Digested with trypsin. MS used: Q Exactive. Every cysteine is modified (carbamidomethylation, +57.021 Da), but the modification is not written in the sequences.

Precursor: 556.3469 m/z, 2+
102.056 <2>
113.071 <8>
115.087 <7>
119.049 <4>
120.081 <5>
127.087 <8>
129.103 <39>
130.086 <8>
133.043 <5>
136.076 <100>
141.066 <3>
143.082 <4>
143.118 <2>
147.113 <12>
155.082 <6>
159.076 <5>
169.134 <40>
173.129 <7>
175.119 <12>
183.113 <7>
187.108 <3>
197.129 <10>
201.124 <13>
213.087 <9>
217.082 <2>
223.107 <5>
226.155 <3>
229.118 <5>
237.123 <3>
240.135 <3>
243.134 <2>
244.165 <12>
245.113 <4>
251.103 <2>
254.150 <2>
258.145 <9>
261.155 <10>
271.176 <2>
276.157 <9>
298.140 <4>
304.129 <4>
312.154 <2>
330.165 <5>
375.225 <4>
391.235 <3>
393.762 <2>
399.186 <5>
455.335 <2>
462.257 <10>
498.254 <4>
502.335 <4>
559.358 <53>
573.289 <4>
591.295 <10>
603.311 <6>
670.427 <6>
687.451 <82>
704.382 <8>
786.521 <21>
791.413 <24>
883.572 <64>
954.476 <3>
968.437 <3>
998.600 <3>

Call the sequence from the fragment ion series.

Precursor at m/z 556.3469 and 2+, hence neutral mass 1110.679 Da.

Starting from water plus a proton (19.018), the y series reads from the C-terminus:
y1 175.119: +156.101 = R
y? 502.335: +327.216 = an unresolved gap
y? 559.358: +57.023 = G
y? 687.451: +128.093 = K
y? 786.521: +99.070 = V
y? 883.572: +97.051 = P
y? 998.600: +115.028 = D
End of the y ladder to MH+: 113.09 = L/I

What the steps support is LDPVKG<327.216>R; they leave the rest open. L is written for L/I.

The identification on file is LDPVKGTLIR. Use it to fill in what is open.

TLI accounts for the 327.216 gap (calc. 327.216).
The whole peptide comes to 1110.676 Da, against 1110.679 measured.

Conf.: 0.99
Assigned peaks:
mz,ion
687.451,y6
883.572,y8
559.358,y5
786.521,y7
201.124,a2
175.119,y1
670.427,y6-NH3
229.118,b2
502.335,y4
998.600,y9
312.154,int. DPV
393.762,y7^2
271.176,y2-NH3